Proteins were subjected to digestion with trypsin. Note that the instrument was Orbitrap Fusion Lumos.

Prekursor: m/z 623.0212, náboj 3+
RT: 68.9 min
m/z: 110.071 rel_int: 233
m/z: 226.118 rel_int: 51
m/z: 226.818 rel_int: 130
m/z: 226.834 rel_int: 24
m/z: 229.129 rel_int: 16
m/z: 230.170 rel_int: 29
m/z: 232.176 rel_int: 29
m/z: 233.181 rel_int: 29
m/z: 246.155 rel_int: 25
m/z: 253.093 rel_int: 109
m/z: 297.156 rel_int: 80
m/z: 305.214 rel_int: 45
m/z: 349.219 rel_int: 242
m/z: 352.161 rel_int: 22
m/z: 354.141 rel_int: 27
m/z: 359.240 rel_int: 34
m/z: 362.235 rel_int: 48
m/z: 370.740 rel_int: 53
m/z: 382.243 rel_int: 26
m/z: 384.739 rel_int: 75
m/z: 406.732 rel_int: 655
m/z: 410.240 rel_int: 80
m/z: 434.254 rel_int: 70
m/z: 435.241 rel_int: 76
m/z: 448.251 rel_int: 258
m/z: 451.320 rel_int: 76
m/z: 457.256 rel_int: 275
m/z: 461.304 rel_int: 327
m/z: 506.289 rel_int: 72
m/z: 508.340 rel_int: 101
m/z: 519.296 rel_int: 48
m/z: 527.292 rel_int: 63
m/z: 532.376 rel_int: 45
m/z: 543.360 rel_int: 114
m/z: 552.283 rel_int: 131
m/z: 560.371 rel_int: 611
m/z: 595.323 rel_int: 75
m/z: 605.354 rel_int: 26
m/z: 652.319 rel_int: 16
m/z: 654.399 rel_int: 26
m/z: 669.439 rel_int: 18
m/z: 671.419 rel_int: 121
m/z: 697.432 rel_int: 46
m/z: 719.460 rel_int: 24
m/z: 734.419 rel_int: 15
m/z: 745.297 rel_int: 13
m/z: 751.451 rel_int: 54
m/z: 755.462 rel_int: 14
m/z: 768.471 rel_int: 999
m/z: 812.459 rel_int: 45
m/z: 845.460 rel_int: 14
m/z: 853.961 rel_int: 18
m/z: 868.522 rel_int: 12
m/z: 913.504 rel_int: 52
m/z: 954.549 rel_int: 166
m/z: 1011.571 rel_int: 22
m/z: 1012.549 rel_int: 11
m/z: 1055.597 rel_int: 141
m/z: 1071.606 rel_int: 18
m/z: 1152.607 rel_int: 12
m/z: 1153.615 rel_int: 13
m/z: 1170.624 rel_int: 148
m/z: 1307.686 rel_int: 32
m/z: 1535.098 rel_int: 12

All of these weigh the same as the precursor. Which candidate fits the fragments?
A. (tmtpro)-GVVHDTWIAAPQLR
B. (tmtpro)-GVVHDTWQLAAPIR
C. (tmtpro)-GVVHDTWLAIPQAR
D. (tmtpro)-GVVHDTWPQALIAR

Pick D, (tmtpro)-GVVHDTWPQALIAR.

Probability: 0.99
Fragment ions: imm H (110.071); internal PQ (226.118); y2-NH3 (229.129); y2 (246.155); internal HD (253.093); internal PQA (297.156); cleaved tag (305.214); b4²⁺ (349.219); internal VHD (352.161); internal HDT (354.141); y3 (359.240); b1 (362.235); y7²⁺ (384.739); b5²⁺ (406.732); internal PQAL (410.240); b6-H2O²⁺ (448.251); b6²⁺ (457.256); b2 (461.304); y9-H2O²⁺ (519.296); a3 (532.376); y5 (543.360); b3 (560.371); a4 (669.439); y6 (671.419); b4 (697.432); y7-NH3 (751.451); y7 (768.471); b5 (812.459); b6 (913.504); y8 (954.549); y9 (1055.597); y10-H2O (1152.607); y10-H2O M+1 (1153.615); y10 (1170.624); y11 (1307.686)